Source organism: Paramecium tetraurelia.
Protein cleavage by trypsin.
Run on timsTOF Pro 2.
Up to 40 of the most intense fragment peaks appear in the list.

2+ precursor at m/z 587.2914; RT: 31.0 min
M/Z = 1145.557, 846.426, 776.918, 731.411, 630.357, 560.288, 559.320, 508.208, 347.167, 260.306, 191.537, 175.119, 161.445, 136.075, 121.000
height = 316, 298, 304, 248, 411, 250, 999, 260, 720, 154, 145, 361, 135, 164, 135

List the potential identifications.
* EPTDTAVLGDR: 0.99

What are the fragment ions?
175.119 is y1; 347.167 is y3; 559.320 is y5; 630.357 is y6; 731.411 is y7; 846.426 is y8

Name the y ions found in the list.
y1, y3, y5, y6, y7 and y8.

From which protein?
Uncharacterized protein (GSPATT00004234001, A0BC73), residues 558 to 568.